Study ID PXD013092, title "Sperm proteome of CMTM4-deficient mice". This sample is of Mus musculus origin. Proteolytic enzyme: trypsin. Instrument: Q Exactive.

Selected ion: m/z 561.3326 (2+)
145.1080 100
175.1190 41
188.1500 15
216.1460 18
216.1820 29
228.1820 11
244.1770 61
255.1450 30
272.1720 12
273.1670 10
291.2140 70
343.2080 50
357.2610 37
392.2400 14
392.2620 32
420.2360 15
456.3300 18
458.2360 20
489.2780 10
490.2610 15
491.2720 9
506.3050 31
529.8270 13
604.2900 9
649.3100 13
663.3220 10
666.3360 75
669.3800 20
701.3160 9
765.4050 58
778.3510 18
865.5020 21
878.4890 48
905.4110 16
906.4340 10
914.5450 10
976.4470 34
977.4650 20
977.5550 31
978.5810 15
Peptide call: [iTRAQ4plex]-VIVC[Carbamidomethyl]NTK[iTRAQ4plex]
Probability correct: 0.99
Other possibilities: -
PTMs: an iTRAQ 4-plex tag on the N-terminus, carbamidomethylation on C4 and an iTRAQ 4-plex tag on K7
Calculated monoisotopic mass: 1120.6518 Da
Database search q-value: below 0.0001
Explained peaks:
145.1080 100 whole tag
175.1190 41 n/a
188.1500 15 n/a
216.1460 18 n/a
216.1820 29 a1
228.1820 11 n/a
244.1770 61 b1
255.1450 30 n/a
272.1720 12 n/a
273.1670 10 n/a
291.2140 70 y1
343.2080 50 n/a
357.2610 37 b2
392.2400 14 n/a
392.2620 32 y2
420.2360 15 n/a
456.3300 18 b3
458.2360 20 n/a
489.2780 10 y3-NH3
490.2610 15 n/a
491.2720 9 n/a
506.3050 31 y3
529.8270 13 n/a
604.2900 9 n/a
649.3100 13 y4-NH3
663.3220 10 n/a
666.3360 75 y4
669.3800 20 n/a
701.3160 9 n/a
765.4050 58 y5
778.3510 18 n/a
865.5020 21 n/a
878.4890 48 y6
905.4110 16 n/a
906.4340 10 n/a
914.5450 10 n/a
976.4470 34 n/a
977.4650 20 n/a
977.5550 31 n/a
978.5810 15 n/a